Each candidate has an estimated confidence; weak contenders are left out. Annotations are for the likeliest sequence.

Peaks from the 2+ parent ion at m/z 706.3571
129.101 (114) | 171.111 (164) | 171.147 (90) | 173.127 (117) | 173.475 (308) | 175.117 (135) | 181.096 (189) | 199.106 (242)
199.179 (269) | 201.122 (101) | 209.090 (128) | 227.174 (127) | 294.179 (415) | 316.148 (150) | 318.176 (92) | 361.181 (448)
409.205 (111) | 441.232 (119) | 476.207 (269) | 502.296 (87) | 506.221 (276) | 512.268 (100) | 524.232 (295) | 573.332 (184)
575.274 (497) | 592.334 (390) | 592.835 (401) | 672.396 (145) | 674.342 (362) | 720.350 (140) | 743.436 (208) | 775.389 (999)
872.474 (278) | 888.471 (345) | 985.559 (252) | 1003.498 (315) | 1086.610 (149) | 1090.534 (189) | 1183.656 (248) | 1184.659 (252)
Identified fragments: 175.117 y1 +R, 361.181 y3 +GE, 476.207 y4 +D, 575.274 y5 +V, 674.342 y6 +V, 775.389 y7 +T, 888.471 y8 +I, 1003.498 y9 +D, 1090.534 y10 +S, 209.090 b2 +[-17.0265]-QP, 409.205 b4 +LS, 524.232 b5 +D, 506.221 b5-H2O, 720.350 b7-H2O, 181.096 a2, 294.179 a3, 173.127 internal LS-CO, 201.122 internal LS, 316.148 internal LSD
Sequence: [-17.0265]-QPLSDITVVDGER
Match probability: 0.99
Theoretical neutral mass: 1410.6991 Da | Precursor mass error: +0.4 ppm | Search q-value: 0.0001 | Order not fixed by the main ion series: Q1-P2, G11-E12
Apparently also in the isolation window: ILPTLEAVAALGNK, 2+, precursor 705.42. Ions: 227.174 b2, 318.176 y3, 502.296 y5, 573.332 y6, 672.396 y7, 743.436 y8, 872.474 y9, 985.559 y10, 1086.610 y11, 1183.656 y12

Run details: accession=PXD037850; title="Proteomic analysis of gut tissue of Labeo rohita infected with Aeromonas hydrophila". Source species: Labeo rohita. Enzyme: trypsin. Instrument and fragmentation method: Orbitrap Fusion, HCD.